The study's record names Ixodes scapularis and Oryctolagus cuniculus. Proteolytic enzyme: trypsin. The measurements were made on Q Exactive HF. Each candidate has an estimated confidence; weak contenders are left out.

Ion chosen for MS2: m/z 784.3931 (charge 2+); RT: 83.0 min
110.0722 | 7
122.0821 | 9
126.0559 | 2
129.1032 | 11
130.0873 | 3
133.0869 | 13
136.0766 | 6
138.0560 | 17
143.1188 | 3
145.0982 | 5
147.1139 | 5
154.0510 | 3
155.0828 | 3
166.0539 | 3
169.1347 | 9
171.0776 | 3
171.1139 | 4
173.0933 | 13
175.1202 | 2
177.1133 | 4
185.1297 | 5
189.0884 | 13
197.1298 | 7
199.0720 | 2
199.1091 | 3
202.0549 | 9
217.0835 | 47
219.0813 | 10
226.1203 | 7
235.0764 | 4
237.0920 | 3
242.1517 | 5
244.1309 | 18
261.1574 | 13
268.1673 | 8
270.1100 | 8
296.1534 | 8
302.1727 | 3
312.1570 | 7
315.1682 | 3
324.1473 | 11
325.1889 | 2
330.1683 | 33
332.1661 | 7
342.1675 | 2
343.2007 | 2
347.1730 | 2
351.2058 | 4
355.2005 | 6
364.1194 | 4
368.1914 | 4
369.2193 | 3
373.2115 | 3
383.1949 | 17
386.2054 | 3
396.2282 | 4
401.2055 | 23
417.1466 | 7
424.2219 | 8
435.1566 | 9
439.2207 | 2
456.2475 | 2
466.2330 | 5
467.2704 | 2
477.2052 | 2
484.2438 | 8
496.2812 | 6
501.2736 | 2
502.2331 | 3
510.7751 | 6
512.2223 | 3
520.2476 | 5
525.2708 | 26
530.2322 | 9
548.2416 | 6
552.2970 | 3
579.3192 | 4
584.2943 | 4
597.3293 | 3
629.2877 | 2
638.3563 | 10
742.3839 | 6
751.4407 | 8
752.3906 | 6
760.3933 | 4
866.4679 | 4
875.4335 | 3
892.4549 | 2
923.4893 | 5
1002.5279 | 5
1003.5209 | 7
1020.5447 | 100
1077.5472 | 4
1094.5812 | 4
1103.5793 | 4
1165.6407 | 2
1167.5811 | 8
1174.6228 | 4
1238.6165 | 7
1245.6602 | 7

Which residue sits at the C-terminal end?
Lysine, i.e. K.

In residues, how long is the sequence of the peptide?
Length: 14 residues.

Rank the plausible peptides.
  SDITMPGDIITYNK: 0.99

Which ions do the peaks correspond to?
129.1032 (y(1)-H2O) | 130.0873 (y(1)-NH3) | 136.0766 (imm(Y)) | 147.1139 (y(1)) | 244.1309 (y(2)-NH3) | 261.1574 (y(2)) | 270.1100 (internal-PGD) | 312.1570 (internal-DIT-H2O) | 330.1683 (internal-DIT) | 383.1949 (internal-PGDI) | 424.2219 (y(3)) | 496.2812 (internal-PGDII) | 510.7751 (y(9)++) | 520.2476 (a(5)) | 525.2708 (y(4)) | 530.2322 (b(5)-H2O) | 548.2416 (b(5)) | 597.3293 (internal-PGDIIT) | 638.3563 (y(5)) | 751.4407 (y(6)) | 866.4679 (y(7)) | 923.4893 (y(8)) | 1002.5279 (y(9)-H2O) | 1003.5209 (y(9)-NH3) | 1020.5447 (y(9))

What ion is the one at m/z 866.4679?
m/z 866.4679 represents y(7), namely the last 7 residues (DIITYNK), charge 1+.

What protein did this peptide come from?
Putative vitellogenin-1 (A0A4D5RGV6, Ixodes scapularis), residues 301 to 314.

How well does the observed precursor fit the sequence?
The calculated m/z equals 784.3873; accordingly, the error equals +7.5 ppm.

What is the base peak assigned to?
The peak at m/z 1020.5447 is y(9): the last 9 residues (PGDIITYNK), charge 1+.